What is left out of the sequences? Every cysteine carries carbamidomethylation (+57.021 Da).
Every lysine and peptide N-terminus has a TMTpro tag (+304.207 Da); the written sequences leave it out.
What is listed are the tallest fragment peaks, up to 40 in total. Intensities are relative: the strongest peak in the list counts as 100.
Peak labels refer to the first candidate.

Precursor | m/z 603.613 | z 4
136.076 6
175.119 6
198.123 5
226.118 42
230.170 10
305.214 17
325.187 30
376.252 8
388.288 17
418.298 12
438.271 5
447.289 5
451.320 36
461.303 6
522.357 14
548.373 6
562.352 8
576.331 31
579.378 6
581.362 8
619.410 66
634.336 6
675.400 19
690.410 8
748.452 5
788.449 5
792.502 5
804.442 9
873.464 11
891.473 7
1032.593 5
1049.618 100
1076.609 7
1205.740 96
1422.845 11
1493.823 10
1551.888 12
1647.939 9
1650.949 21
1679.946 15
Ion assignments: y1 +K at 451.320, y2 +A at 522.357, y3 +P at 619.410, b1 +A at 376.252, b2 +A at 447.289, b3 +E at 576.331, b4 +V at 675.400, b5 +E at 804.442, b6 +S at 891.473, b8 +VK at 1422.845, b9 +E at 1551.888, b10 +Q at 1679.946, b6-18 at 873.464, int. KEQ at 690.410, int. ESVK at 748.452, cleaved tag at 305.214
Top candidate: AAEVESVKEQLPAK 0.99
Modifications: only the fixed ones; Molecular formula: C89[13C]21H186N20[15N]6O32; Bond coverage: 12 of 13; From protein: Microtubule-associated protein 4 (Map4, P27546); Protein positions: 226-239; Organism: Mus musculus

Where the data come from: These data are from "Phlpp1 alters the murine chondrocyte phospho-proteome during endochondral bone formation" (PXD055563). organism=Mus musculus. Sample details: material: chondrocytes; extract: total protein (unenriched); fraction: 04. Digested with trypsin. Which instrument? Orbitrap Fusion Lumos.